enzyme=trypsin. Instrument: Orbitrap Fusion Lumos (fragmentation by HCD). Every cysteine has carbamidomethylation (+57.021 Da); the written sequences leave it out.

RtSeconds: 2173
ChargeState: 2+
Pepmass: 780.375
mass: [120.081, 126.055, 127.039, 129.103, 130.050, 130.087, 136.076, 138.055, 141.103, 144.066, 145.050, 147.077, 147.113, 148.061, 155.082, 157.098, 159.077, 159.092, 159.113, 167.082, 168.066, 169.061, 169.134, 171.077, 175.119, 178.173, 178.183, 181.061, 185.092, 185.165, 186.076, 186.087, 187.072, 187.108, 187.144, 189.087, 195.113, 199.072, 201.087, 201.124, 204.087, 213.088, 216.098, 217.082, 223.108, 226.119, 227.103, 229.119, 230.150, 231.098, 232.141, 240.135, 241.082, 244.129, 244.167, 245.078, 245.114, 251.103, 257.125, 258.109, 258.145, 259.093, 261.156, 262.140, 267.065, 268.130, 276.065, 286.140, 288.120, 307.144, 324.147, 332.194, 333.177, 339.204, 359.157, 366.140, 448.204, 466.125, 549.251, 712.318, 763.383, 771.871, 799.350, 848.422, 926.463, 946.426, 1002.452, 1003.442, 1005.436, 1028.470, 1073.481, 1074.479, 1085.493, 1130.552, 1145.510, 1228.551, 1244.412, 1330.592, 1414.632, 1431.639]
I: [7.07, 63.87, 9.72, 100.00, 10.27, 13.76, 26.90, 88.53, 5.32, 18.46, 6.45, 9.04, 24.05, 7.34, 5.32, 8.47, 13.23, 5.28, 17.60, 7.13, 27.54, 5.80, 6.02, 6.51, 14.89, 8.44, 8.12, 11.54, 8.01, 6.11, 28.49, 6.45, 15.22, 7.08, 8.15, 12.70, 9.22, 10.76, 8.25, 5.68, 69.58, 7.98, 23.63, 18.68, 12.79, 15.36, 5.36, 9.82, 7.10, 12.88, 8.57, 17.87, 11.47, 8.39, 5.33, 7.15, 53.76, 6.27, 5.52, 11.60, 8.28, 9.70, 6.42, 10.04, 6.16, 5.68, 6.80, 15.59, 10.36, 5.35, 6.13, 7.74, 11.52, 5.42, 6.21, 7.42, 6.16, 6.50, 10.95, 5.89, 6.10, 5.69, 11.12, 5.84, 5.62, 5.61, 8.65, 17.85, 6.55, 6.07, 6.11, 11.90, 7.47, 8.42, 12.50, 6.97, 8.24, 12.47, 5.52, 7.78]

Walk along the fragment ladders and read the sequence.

Precursor m/z 780.375 at 2+ works out to 1558.735 Da neutral mass.

y-ion ladder, read starting at the C-terminus, from H2O plus a proton (19.018):
y1 147.113: +128.095 = K
y2 262.140: +115.027 = possibly D
y3 333.177: +71.037 = A
y4 448.204: +115.027 = D
y5 549.251: +101.047 = T
y6 712.318: +163.067 = Y
y7 799.350: +87.032 = S
y8 946.426: +147.076 = F
y9 1003.442: +57.016 = G
y10 1074.479: +71.037 = A
y11 1145.510: +71.031 = A
y13 1330.592: +185.082 = a gap (could be A + N, or G + Q, in either order)
y14 1431.639: +101.047 = T
Mass difference, last y ion to MH+: 128.10 = K

We read the b series from the N-terminus, starting from a proton (1.007):
b2 230.150: +229.143 = a gap (could be K + T, in either order)
b(n) 848.422: +618.272 = unidentified residues

Result: KT<gap 185.082>AAGFSYTDA<gap 115.027>K, incomplete where a mass is shown.

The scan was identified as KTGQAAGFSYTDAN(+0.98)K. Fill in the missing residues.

Gap 185.082 -> GQ (185.080)
Gap 115.027 -> N(+0.98) (115.027)
Whole peptide: calculated 1558.726 Da, measured 1558.735.

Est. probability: 85%
Ion assignments: y1 147.113 | y2 262.140 | y3 333.177 | y4 448.204 | y5 549.251 | y6 712.318 | y7 799.350 | y8 946.426 | y9 1003.442 | y10 1074.479 | y11 1145.510 | y13 1330.592 | y14 1431.639 | b2 230.150 | b9 848.422 | y1-H2O 129.103 | y1-NH3 130.087 | y2-H2O 244.129 | y2-NH3 245.114 | y14-NH3 1414.632 | int GQA 257.125 | int TDA 288.120 | immonium F 120.081 | immonium Y 136.076